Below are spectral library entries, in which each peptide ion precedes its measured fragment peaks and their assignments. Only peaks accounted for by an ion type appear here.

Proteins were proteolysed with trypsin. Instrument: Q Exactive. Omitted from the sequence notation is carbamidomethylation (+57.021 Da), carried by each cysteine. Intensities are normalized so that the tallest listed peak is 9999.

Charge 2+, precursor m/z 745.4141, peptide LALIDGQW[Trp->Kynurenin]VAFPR
157.13 = 2666 a(2) / 171.11 = 1078 internal-VA / 175.12 = 4065 y(1) /
185.13 = 5419 b(2) / 199.18 = 4016 internal-LI-CO / 201.12 = 1918 internal-ID-CO /
227.17 = 3894 internal-LI / 229.12 = 1332 internal-ID / 272.17 = 2749 y(2) /
298.21 = 3169 b(3) / 342.20 = 472 internal-LID / 419.24 = 1276 y(3) /
490.28 = 1977 y(4) / 589.35 = 870 y(5) / 779.42 = 1867 y(6) /
964.50 = 4658 y(8) / 1079.52 = 9999 y(9) / 1192.61 = 3549 y(10) /
1305.69 = 1361 y(11)
Conf.: 90%

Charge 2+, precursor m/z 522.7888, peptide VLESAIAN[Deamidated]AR
157.13 = 1399 internal-AI-CO / 175.12 = 5468 y(1) / 185.13 = 1108 internal-AI /
185.16 = 8578 a(2) / 213.16 = 3796 b(2) / 215.14 = 2208 internal-LE-CO /
229.13 = 569 y(2)-NH3 / 243.13 = 1471 internal-LE / 246.16 = 7367 y(2) /
300.15 = 546 internal-IAN[Deamidated] / 361.18 = 734 y(3) / 432.22 = 2074 y(4) /
545.30 = 2326 y(5) / 616.34 = 1741 y(6) / 703.37 = 6913 y(7) /
814.40 = 1721 y(8)-H2O / 832.41 = 9999 y(8) / 945.50 = 1572 y(9)
Conf.: 99%

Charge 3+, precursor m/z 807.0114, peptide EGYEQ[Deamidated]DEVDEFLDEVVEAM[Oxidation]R
136.08 = 6679 imm(Y) / 175.12 = 5781 y(1) / 329.19 = 1572 y(3)-CH4SO /
376.19 = 3235 internal-FLD / 393.19 = 3069 y(3) / 458.24 = 4641 y(4)-CH4SO /
522.23 = 7138 y(4) / 557.30 = 8910 y(5)-CH4SO / 621.30 = 9999 y(5) /
656.37 = 4338 y(6)-CH4SO / 705.24 = 1503 b(6)-H2O / 720.37 = 5380 y(6) /
785.42 = 3933 y(7)-CH4SO / 834.27 = 1421 b(7)-H2O / 849.42 = 1553 y(7) /
900.44 = 8510 y(8)-CH4SO / 951.36 = 3217 b(8) / 964.44 = 6327 y(8) /
1013.52 = 1898 y(9)-CH4SO / 1066.38 = 1577 b(9) / 1195.43 = 3701 b(10)
Conf.: 90%

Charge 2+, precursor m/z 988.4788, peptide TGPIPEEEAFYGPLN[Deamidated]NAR
136.08 = 3594 imm(Y) / 159.08 = 801 b(2) / 175.12 = 9796 y(1) /
183.15 = 7148 internal-PI-CO / 201.12 = 1937 internal-LN[Deamidated]-CO / 211.14 = 1397 internal-PI /
227.10 = 1532 internal-PE / 229.12 = 1502 internal-LN[Deamidated] / 256.13 = 3969 b(3) /
326.17 = 1721 internal-PLN[Deamidated] / 360.20 = 4029 y(3) / 475.23 = 1637 y(4) /
485.19 = 758 internal-PEEE / 685.37 = 1327 y(6) / 742.39 = 3402 y(7) /
804.37 = 1681 y(14) 2+ / 905.45 = 2167 y(8) / 1052.52 = 2498 y(9) /
1123.55 = 2256 y(10) / 1252.59 = 772 y(11) / 1381.64 = 1359 y(12) /
1607.73 = 9999 y(14)
Conf.: 98%